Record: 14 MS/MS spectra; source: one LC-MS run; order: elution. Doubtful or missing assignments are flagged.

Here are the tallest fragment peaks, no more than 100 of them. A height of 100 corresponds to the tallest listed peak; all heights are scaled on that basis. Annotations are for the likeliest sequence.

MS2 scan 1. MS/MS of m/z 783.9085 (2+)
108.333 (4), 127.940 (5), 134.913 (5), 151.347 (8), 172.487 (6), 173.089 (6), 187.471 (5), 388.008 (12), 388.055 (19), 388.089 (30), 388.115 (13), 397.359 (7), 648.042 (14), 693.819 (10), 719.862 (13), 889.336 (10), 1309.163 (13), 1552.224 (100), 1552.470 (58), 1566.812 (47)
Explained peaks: nothing assigned
Putative IDs: not identified

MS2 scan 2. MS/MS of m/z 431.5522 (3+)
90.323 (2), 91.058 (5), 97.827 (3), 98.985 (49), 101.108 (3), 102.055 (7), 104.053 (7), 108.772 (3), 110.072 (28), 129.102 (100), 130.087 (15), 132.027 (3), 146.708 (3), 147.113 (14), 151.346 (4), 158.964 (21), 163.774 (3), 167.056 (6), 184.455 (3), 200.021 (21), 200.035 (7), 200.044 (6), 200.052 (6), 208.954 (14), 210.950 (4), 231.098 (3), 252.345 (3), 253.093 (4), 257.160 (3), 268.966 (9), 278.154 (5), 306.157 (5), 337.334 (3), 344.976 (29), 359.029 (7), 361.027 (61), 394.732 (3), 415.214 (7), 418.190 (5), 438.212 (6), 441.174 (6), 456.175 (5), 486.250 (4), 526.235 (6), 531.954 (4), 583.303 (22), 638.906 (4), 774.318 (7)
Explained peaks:
147.113  y1
278.154  y2
415.214  y3
486.250  y4
583.303  y5
526.235  y9++
129.102  y1-H2O
130.087  y1-NH3
306.157  HPA internal
101.108  K immonium
104.053  M immonium
110.072  H immonium
Putative IDs: {"LKTDDHPAHMK": "confident"}
Molecular formula: C55H89N17O17S; Precursor mass error: +0.4 ppm; Explained intensity: 39%

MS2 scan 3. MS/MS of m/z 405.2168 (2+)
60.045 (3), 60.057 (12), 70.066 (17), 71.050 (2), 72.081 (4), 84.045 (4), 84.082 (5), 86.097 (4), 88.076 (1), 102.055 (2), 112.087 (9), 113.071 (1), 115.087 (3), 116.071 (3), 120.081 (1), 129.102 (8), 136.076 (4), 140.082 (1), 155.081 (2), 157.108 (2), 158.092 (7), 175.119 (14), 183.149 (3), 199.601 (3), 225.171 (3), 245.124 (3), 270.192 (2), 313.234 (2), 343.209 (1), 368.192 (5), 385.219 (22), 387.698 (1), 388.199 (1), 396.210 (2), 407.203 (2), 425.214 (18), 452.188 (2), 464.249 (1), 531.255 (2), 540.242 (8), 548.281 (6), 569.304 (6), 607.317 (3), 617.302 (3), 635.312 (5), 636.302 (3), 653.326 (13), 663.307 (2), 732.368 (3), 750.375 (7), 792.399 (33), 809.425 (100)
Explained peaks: nothing assigned
Putative IDs: unassigned

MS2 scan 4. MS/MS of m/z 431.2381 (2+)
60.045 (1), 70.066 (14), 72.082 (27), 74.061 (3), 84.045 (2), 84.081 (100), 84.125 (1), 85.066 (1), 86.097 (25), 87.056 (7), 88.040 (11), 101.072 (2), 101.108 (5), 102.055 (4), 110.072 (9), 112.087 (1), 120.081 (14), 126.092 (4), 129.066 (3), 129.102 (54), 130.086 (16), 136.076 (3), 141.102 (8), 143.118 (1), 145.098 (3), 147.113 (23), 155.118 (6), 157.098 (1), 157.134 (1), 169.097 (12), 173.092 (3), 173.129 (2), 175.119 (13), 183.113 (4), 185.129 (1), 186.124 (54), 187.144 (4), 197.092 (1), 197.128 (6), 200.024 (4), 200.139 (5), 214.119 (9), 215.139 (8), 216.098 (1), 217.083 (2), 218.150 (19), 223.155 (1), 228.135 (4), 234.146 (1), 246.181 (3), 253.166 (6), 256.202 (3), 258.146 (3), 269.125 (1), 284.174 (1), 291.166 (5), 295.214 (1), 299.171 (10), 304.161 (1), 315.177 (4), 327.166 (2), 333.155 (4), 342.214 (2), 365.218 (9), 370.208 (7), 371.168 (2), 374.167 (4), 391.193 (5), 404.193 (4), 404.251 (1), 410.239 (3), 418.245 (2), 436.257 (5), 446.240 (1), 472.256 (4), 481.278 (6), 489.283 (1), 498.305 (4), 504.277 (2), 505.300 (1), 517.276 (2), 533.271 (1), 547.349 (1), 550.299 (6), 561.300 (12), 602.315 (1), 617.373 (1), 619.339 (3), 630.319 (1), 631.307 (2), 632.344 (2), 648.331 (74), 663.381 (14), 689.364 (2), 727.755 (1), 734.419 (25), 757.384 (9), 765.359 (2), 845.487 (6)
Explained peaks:
147.113  y1
234.146  y2
291.166  y3
404.251  y4
505.300  y5
619.339  y6
129.102  y1-H2O
130.086  y1-NH3
602.315  y6-NH3
102.055  a1
215.139  a2
60.045  S immonium
74.061  T immonium
84.045  E-H2O immonium
84.081  K-NH3 immonium
86.097  L/I immonium
87.056  N immonium
101.108  K immonium
Putative IDs: {"EINTIGSK": "fairly confident"}
Molecular formula: C36H64N10O14; Precursor mass error: +1.5 ppm; Explained intensity: 33%
Likely interfering peptide: KALNAFAK, charge 2, m/z 431.76; its peaks: b2 200.139, y2 218.150, y3 365.218, y4 436.257, b5 498.305, y5 550.299, y6 663.381, y7 734.419

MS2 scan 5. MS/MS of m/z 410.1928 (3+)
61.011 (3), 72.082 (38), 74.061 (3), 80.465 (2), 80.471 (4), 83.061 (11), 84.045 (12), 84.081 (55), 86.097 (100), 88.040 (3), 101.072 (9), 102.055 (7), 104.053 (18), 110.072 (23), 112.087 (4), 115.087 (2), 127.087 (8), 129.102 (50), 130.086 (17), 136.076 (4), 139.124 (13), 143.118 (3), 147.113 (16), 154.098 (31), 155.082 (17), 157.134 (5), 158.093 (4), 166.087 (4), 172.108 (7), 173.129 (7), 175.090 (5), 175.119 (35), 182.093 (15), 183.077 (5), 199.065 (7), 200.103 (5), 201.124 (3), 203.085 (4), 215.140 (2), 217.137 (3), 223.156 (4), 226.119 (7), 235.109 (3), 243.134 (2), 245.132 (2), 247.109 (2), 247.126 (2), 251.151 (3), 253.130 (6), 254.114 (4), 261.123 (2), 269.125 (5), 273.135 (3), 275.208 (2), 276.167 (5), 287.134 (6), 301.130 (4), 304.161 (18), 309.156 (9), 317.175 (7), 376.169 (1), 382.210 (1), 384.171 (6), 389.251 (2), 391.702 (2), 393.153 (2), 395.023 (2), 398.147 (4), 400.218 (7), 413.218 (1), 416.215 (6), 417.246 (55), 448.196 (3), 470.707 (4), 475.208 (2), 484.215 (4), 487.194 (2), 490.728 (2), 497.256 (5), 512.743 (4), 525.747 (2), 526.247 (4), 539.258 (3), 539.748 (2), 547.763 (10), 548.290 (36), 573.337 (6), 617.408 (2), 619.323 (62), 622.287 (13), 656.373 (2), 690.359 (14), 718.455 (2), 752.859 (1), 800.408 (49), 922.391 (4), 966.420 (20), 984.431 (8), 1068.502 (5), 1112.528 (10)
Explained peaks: nothing assigned
Putative IDs: unidentified

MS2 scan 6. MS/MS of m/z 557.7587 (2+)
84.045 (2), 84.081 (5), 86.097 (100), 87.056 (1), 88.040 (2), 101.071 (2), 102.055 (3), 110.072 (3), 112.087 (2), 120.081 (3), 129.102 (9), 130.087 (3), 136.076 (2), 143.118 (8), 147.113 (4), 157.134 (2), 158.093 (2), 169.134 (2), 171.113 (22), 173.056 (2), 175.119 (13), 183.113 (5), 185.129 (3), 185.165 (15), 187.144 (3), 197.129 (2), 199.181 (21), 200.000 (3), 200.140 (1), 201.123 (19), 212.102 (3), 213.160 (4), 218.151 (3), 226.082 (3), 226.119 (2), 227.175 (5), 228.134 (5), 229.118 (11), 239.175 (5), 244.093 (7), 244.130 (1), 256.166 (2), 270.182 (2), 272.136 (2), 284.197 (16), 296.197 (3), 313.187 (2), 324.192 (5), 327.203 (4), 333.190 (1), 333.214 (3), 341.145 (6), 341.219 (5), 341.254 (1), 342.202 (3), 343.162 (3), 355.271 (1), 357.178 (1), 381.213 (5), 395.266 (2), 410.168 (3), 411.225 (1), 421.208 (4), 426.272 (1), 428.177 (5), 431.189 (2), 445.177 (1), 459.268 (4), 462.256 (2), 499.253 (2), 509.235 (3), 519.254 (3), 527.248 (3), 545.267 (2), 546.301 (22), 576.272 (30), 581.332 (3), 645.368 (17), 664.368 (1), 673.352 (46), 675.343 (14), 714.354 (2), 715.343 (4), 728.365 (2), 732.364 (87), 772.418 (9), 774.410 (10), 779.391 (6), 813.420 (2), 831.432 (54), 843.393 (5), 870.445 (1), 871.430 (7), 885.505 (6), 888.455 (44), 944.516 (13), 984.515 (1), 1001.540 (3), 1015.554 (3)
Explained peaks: nothing assigned
Putative IDs: unassigned
Some peaks fit a peptide that may have been co-isolated: IINEVSGINR, charge 2, m/z 557.82; its peaks: y1 175.119, b2 227.175, b3 341.219, y4 459.268, y5 546.301, y6 645.368, y7 774.410, y8 888.455, y9 1001.540

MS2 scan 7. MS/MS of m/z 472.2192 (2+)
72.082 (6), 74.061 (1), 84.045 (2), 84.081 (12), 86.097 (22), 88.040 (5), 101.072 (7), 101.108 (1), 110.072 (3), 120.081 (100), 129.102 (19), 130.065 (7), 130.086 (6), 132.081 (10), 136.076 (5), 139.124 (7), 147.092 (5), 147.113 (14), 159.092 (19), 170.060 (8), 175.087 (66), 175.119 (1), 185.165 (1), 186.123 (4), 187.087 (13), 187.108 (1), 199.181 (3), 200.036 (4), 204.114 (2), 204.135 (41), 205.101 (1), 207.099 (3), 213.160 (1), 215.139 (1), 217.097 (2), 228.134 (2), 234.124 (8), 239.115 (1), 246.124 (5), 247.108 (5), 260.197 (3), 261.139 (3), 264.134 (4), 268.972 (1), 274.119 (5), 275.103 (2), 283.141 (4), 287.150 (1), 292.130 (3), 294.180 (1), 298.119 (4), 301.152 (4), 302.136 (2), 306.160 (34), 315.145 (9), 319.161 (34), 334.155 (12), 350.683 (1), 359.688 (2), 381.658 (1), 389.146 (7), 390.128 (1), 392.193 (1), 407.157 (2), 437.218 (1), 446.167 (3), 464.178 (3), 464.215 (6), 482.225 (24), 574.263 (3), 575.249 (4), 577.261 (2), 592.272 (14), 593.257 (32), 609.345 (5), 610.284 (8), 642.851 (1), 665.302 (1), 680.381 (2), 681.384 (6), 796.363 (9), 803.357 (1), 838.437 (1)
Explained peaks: nothing assigned
Putative IDs: no peptide assigned

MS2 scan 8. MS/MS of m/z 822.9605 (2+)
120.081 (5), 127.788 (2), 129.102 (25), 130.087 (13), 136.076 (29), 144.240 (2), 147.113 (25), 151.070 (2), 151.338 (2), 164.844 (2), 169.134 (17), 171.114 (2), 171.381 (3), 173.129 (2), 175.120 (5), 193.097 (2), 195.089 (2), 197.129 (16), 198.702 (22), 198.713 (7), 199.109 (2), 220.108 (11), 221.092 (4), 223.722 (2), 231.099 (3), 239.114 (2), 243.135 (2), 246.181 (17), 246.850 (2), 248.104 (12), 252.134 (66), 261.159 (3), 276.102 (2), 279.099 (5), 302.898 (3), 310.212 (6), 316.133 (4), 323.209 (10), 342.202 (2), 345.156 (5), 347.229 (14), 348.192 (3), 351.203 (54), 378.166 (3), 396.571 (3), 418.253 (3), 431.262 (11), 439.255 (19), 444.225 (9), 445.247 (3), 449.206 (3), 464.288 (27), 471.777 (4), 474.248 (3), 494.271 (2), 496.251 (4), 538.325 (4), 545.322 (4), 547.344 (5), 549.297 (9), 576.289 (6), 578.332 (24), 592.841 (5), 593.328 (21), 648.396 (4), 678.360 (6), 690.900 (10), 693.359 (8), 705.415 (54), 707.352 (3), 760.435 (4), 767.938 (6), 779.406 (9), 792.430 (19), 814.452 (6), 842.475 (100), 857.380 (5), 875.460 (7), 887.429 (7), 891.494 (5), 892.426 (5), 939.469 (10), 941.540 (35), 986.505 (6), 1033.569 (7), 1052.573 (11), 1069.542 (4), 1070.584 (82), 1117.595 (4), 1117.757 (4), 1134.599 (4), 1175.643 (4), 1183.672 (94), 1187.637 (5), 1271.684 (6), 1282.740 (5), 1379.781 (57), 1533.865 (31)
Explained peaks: nothing assigned
Putative IDs: no peptide assigned
Some peaks fit a peptide that may have been co-isolated: IGYDQQM[Oxidation]VDFGQVK, charge 2, m/z 822.39; its peaks: y1 147.113, b2 171.114, y2 246.181, y4 431.262, b4 449.206, y5 578.332, y6 693.359, y7 792.430

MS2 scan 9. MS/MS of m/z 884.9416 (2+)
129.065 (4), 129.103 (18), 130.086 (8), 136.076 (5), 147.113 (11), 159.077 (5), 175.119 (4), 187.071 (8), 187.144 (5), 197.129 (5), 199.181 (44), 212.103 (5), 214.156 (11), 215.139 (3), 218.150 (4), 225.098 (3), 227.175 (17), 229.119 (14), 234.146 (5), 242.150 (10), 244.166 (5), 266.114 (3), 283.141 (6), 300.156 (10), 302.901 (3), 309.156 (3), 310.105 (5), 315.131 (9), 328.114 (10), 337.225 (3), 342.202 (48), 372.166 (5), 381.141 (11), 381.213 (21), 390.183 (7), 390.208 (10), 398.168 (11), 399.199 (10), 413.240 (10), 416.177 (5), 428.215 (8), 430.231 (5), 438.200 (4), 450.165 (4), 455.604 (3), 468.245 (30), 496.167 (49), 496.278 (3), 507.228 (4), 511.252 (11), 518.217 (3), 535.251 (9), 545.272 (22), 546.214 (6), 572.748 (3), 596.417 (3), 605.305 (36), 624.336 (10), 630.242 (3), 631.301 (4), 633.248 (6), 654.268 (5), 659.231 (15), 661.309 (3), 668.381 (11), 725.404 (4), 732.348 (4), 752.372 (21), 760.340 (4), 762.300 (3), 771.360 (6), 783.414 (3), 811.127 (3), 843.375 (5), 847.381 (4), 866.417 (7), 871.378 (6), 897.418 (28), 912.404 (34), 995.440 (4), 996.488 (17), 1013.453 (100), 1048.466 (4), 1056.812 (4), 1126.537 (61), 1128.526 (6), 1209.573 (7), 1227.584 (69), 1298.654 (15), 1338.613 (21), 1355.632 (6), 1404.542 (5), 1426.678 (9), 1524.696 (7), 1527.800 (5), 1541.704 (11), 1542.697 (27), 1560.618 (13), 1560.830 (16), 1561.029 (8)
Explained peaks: nothing assigned
Putative IDs: no confident match
Some peaks fit a peptide that may have been co-isolated: ILDAQTITC[Carbamidomethyl]FHSFSK, charge 2, m/z 884.44; its peaks: y1 147.113, b2 227.175, y2 234.146, b3 342.202, y3 381.213, b4 413.240, y4 468.245, y5 605.305, y6 752.372, y7 912.404, y8 1013.453, y9 1126.537, y10 1227.584, y12 1426.678, y13 1541.704

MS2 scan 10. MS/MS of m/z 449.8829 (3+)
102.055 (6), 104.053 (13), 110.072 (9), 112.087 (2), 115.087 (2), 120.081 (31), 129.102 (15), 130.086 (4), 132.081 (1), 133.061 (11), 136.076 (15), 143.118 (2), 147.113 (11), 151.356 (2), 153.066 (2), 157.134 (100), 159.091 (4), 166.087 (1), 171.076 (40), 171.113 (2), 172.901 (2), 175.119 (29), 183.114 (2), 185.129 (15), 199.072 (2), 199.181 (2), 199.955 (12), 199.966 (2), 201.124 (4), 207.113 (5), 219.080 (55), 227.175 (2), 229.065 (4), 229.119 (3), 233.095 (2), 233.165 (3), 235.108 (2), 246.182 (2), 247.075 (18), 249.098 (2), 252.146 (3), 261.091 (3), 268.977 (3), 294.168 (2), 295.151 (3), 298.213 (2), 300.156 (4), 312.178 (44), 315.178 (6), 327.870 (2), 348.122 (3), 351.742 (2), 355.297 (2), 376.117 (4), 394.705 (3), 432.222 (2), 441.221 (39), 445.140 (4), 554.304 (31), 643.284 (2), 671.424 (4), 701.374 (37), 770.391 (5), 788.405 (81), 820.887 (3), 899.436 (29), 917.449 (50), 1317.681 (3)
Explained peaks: nothing assigned
Putative IDs: no confident match

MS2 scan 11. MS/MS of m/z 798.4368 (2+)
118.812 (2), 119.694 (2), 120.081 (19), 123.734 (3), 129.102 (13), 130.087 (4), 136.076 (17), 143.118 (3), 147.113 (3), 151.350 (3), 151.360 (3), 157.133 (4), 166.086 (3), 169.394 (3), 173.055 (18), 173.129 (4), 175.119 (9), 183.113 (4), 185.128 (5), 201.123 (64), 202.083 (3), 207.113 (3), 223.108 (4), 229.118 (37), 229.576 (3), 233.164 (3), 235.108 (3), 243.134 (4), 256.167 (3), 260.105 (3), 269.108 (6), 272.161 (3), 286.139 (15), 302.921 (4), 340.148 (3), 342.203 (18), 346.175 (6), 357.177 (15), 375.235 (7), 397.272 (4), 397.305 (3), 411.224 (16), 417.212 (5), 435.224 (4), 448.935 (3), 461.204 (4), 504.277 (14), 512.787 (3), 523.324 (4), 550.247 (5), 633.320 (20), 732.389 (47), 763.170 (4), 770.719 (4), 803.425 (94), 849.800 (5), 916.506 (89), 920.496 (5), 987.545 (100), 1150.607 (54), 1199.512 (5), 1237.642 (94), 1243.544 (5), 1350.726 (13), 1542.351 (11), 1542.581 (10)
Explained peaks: nothing assigned
Putative IDs: no confident match

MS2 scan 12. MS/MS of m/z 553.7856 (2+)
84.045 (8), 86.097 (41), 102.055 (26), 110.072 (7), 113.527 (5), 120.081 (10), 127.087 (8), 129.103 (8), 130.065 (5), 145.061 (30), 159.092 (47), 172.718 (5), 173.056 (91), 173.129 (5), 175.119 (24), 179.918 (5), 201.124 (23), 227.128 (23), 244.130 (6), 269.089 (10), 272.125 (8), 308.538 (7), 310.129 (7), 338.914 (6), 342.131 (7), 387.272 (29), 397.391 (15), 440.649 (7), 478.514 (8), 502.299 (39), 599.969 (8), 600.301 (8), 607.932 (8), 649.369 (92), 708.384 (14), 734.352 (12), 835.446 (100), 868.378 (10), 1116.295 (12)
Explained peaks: nothing assigned
Putative IDs: unassigned

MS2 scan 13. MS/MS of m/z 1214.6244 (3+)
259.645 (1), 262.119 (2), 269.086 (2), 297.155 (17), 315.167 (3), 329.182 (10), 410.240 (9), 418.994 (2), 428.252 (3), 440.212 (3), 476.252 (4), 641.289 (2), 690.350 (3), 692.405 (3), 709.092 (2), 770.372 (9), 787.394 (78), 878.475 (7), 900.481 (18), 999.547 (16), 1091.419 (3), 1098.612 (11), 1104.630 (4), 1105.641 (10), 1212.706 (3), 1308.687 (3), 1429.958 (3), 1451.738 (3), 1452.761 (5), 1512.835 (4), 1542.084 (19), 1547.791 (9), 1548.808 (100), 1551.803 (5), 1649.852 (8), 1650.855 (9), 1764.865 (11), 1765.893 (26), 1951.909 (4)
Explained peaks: nothing assigned
Putative IDs: unknown

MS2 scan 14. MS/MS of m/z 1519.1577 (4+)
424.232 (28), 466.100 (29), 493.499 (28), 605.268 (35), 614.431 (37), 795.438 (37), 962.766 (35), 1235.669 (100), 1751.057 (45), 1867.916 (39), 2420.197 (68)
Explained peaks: nothing assigned
Putative IDs: no reliable match

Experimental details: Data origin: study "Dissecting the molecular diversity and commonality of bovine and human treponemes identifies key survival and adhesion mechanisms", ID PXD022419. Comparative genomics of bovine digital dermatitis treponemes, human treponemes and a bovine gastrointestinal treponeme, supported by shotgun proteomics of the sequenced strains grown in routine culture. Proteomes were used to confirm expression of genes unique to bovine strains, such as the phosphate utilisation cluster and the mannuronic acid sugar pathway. Recorded for this sample: organism: Treponema phagedenis; material: cell pellet. Proteins were digested with trypsin. Measured on Q Exactive.